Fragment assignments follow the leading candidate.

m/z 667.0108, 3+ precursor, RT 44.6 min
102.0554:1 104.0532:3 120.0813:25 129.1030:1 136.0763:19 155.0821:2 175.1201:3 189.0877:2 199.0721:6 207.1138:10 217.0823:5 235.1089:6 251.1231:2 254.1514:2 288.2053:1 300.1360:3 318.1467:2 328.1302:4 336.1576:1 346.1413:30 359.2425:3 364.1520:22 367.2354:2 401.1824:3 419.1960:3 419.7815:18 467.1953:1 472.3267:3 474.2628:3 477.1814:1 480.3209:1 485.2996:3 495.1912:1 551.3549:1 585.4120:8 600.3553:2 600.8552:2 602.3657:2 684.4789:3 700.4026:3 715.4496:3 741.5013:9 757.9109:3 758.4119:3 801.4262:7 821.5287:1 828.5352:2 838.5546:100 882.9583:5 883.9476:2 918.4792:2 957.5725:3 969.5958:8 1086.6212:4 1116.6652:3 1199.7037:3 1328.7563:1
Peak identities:
| m/z | ion |
|---|---|
| 102.0554 | immonium E |
| 136.0763 | immonium Y |
| 175.1201 | y(1) |
| 207.1138 | a(2) |
| 235.1089 | b(2) |
| 467.1953 | b(4)-H2O |
| 600.3553 | y(10)(2+) |
| 600.8552 | y(10)(2+) 13C |
| 602.3657 | y(5) |
| 700.4026 | y(12)(2+) |
| 715.4496 | y(6) |
| 757.9109 | y(13)(2+) |
| 758.4119 | y(13)(2+) 13C |
| 801.4262 | y(14)(2+) |
| 828.5352 | y(7) |
| 882.9583 | y(15)(2+) |
| 918.4792 | y(16)(2+) |
| 957.5725 | y(8) |
| 1086.6212 | y(9) |
| 1199.7037 | y(10) |
| 1328.7563 | y(11) |
Assignment: YAYSDAELEEILKEIGR, high, 99%
Calculated mass: 1997.9946 Da | Error: +8.0 ppm | Intensity explained: 23% | Backbone bonds with an ion: 13 of 16 | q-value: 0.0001 | Protein: DNA gyrase subunit B (gyrB, A0A1M6D121) | Position in protein: 547-563 | Neutral mass: 1998.011 Da
Probably co-isolated: ESFMPGVLLAIR (2+), giving b(2) 217.0823, y(2) 288.2053, y(3) 359.2425, b(3) 364.1520, y(4) 472.3267, b(4) 495.1912, y(5) 585.4120, y(6) 684.4789, y(7) 741.5013, y(8) 838.5546, y(9) 969.5958, y(10) 1116.6652

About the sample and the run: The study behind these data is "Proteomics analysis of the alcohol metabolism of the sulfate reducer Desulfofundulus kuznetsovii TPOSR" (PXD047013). The sample was sourced from Desulfofundulus sp. TPOSR. Recorded for this sample: strain: TPOSR (DSM 110707); genome: GCF_011393055.1; material: cells; treatment: lactate (20 mM) as electron donor; time: mid-exponential phase. The sample was digested using trypsin. Which instrument and fragmentation? Orbitrap Exploris 480 and HCD.